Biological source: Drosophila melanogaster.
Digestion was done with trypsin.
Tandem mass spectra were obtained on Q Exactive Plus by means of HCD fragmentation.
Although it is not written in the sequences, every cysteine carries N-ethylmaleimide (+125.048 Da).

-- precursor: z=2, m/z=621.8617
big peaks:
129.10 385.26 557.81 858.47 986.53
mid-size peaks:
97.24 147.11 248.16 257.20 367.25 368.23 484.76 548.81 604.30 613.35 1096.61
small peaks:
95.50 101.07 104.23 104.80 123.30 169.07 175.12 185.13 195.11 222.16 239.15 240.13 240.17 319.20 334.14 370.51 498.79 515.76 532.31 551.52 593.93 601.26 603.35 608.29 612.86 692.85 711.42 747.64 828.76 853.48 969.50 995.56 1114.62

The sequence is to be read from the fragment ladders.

The precursor ion (m/z 621.8617, charge 2+) has a neutral mass of 1241.709 Da.

y series, C-terminal residue first, counted from water plus a proton (19.018):
y1 147.11: +128.09 = K
y2 248.16: +101.05 = T
y3 319.20: +71.04 = A
y? 532.31: +213.11 = a gap, perhaps G + R, or N + V
y? 603.35: +71.04 = A
y? 858.47: +255.12 = an unread stretch
y? 986.53: +128.06 = Q
y? 1114.62: +128.09 = K
From the last y ion up to MH+: 128.10 = K

b series read N-terminus first; origin at a proton (1.007):
b2 257.20: +256.19 = a mass that would fit K + K
b3 385.26: +128.06 = Q
b? 711.42: +326.16 = an unread stretch
b? 853.48: +142.06 = a mass that would fit A + A
b? 995.56: +142.08 = a mass that would fit A + A
b? 1096.61: +101.05 = T
Gap between the last b ion and the whole peptide (MH+, less water): 128.10 = K

From b 853.48, y 319.20 and the neutral mass: 71.04 = A

Together the steps give KKQ[gap 255.12]A[gap 142.06]AATK, with each open stretch written as its mass.

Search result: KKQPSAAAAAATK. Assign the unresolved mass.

255.12 = PSA (calculated 255.122)
142.06 = AA (calculated 142.074)
Peptide mass: 1241.709 Da (calculated).

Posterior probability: 99%
Peak identities: 858.47 is y10, 129.10 is y1-H2O, 385.26 is b3, 557.81 is y12²⁺, 986.53 is y11, 484.76 is y11-H2O²⁺, 257.20 is b2, 367.25 is b3-H2O, 548.81 is b12²⁺, 147.11 is y1, 613.35 is prec-NH3²⁺, 368.23 is b3-NH3, 248.16 is y2, 1096.61 is b12, 612.86 is prec-H2O²⁺, 1114.62 is y12, 532.31 is y6, 319.20 is y3, 995.56 is b11, 969.50 is y11-NH3, 853.48 is b9, 603.35 is y7, 711.42 is b7, 101.07 is imm Q, 240.17 is b2-NH3